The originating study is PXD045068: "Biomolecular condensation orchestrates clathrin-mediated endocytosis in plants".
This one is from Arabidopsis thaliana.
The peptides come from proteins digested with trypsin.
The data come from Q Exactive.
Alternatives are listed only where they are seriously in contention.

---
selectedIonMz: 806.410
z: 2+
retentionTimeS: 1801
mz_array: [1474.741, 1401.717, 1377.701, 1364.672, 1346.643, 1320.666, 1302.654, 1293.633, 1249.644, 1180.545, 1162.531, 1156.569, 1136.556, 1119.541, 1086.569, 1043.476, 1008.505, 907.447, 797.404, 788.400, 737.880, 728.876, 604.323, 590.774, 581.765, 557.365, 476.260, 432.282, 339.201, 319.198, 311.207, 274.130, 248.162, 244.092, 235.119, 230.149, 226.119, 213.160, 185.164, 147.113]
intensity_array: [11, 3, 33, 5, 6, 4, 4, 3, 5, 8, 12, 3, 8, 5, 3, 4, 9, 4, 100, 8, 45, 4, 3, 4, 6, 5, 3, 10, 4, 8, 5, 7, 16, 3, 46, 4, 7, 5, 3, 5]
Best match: HPGAIQTTMQDLATK 0.99
Chemical formula: C68H114N20O23S
Theoretical neutral mass: 1610.8086 Da
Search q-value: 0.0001
Protein's organism: Arabidopsis thaliana
Observed mass: 1610.805 Da
Order taken from the database: T8-D11
Labelled peaks:
y1	147.113
y2	248.162
y3	319.198
y4	432.282
y8	907.447
y9	1008.505
y10	1136.556
y11	1249.644
y12	1320.666
y13	1377.701
y14	1474.741
y14^2	737.880
b2	235.119
b5	476.260
b6	604.323
b11	1180.545
b11^2	590.774
b12	1293.633
b13	1364.672
y2-18	230.149
y10-17	1119.541
y12-18	1302.654
y14-18^2	728.876
b3-18	274.130
b8-18	788.400
b11-18	1162.531
b11-18^2	581.765
b13-18	1346.643
precursor-18^2	797.404
internal PGA	226.119
internal QD	244.092
internal PGAI	339.201